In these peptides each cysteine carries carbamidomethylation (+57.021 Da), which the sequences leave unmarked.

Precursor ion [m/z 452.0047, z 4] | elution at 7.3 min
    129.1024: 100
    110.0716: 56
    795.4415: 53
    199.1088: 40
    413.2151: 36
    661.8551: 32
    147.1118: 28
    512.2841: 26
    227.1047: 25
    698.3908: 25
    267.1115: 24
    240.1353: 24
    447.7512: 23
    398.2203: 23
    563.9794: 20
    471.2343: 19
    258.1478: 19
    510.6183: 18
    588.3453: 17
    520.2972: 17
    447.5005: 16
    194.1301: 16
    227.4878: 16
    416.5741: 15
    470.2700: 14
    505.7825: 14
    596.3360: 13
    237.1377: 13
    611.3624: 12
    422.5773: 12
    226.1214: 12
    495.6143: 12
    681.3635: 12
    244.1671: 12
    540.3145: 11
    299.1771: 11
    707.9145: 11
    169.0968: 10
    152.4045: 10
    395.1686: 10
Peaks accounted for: y1+ +K = 147.1118; y3+ +HE = 413.2151; y4+ +V = 512.2841; y5+ +V = 611.3624; y6+ +S = 698.3908; y12++ = 661.8551; b2+ +PE = 227.1047; b7+ = 795.4415; b7++ = 398.2203; b9++ +SK = 505.7825; b14+++ = 510.6183; y1-H2O+ = 129.1024; y2-H2O+ = 258.1478; y6-NH3+ = 681.3635; b3-H2O++ = 169.0968; a2+ = 199.1088; parent-H2O++++ = 447.5005; parent-NH3++++ = 447.7512; HE internal = 267.1115; immonium H = 110.0716
Peptide matches: {"PEKKPQSSKPSVVHEK": 0.99}
Formula: C79H133N23O25 | Mass error: +3.0 ppm | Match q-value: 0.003 | Order not fixed by the main ion series: P1-E2, P5-S7, S8-K9

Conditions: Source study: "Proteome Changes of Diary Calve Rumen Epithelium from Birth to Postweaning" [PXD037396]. The analysed material came from Bos taurus. The sample: strain: Holstein; material: rumen epithelium. The digest was prepared with trypsin. Mass spectrometer Q Exactive HF, fragmentation HCD.